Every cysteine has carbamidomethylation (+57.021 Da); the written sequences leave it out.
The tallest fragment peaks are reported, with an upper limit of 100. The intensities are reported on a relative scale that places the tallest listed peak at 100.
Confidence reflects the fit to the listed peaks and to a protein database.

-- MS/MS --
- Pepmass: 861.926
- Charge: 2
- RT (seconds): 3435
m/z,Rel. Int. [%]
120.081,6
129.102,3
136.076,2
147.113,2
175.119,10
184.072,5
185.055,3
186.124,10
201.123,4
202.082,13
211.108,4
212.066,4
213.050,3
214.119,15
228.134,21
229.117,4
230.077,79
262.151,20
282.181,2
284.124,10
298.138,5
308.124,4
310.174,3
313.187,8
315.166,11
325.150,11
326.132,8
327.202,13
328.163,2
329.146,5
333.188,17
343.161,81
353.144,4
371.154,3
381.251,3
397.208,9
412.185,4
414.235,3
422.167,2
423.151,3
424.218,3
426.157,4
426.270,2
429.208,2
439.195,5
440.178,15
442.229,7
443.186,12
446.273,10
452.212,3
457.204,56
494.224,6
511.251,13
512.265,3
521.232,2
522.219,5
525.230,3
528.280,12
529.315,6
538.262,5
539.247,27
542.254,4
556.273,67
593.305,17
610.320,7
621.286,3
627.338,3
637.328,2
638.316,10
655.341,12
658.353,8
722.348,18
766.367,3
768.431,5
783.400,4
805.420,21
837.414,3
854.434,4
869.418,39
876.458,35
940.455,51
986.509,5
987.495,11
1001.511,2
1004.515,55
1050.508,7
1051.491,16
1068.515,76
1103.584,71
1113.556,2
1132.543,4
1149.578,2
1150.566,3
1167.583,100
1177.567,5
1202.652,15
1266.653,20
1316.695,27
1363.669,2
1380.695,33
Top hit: NDINVVQAFEM(ox)LASR
Conf.: 0.99
Chemical formula: C73H119N21O25S
Theoretical neutral mass: 1721.8407 Da
Share of listed intensity explained: 86%
Bonds covered: 13 of 14
Protein match: Ras-related protein Rab-7b (RAB7B, Q96AH8)
Position in protein: 156-170
Protein's organism: Homo sapiens
Measured neutral mass: 1721.837 Da
Assignments:
175.119: y1
262.151: y2
333.188: y3
446.273: y4
593.305: y5
722.348: y6
869.418: y7
940.455: y8
1068.515: y9
1167.583: y10
1266.653: y11
1380.695: y12
230.077: b2
343.161: b3
457.204: b4
556.273: b5
655.341: b6
783.400: b7
854.434: b8
1001.511: b9
658.353: y6-64
805.420: y7-64
876.458: y8-64
1004.515: y9-64
1050.508: y9-18
1051.491: y9-17
1103.584: y10-64
1149.578: y10-18
1150.566: y10-17
1202.652: y11-64
1316.695: y12-64
1363.669: y12-17
212.066: b2-18
213.050: b2-17
325.150: b3-18
326.132: b3-17
439.195: b4-18
440.178: b4-17
538.262: b5-18
539.247: b5-17
637.328: b6-18
638.316: b6-17
766.367: b7-17
837.414: b8-17
202.082: a2
315.166: a3
429.208: a4
528.280: a5
186.124: internal NV-28
201.123: internal DI-28
214.119: internal NV
228.134: internal IN
229.117: internal DI
313.187: internal NVV
327.202: internal INV
426.270: internal INVV
442.229: internal DINV
120.081: imm(F)

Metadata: The specimen is from Homo sapiens. Digestion enzyme: trypsin. The experiment used HCD for fragmentation.